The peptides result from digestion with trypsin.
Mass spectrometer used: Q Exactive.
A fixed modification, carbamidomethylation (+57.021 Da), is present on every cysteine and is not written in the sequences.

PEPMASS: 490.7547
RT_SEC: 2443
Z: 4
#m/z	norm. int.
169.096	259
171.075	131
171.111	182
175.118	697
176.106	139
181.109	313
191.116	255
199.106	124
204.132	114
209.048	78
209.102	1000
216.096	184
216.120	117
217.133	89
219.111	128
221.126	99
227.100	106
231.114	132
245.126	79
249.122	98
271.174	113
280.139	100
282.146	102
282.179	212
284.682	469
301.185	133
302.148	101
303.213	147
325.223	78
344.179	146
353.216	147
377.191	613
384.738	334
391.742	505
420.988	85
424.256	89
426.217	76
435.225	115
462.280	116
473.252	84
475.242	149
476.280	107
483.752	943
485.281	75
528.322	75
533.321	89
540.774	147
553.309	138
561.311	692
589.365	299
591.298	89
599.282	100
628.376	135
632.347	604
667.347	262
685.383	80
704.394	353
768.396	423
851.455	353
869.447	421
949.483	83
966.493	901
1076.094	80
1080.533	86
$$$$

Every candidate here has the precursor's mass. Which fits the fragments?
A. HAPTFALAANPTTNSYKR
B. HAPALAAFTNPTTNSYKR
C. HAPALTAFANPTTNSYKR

It is B, HAPALAAFTNPTTNSYKR. For the b and y ions, the match counts are 12 for A, 16 for B and 13 for C.

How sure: 99%
Peak annotations: b2+ (209.102) | y8++ (483.752) | y8+ (966.493) | y1+ (175.118) | b6+ (561.311) | b4+ (377.191) | b7+ (632.347) | y6+ (768.396) | y7+ (869.447) | a2+ (181.109) | y5+ (667.347) | internal-AP (169.096) | internal-AF-CO (191.116) | internal-PAL (282.179) | internal-TN (216.096) | internal-PT-CO (171.111) | y8-NH3++ (475.242) | y2+ (303.213) | internal-APAL (353.216) | y9++ (540.774) | y4+ (553.309) | internal-FT-H2O (231.114) | internal-AF (219.111) | internal-PT (199.106) | y7++ (435.225) | internal-FT-CO (221.126) | internal-FT (249.122) | a6+ (533.321) | y10++ (591.298) | internal-PALAA (424.256) | y9+ (1080.533) | y7-H2O++ (426.217)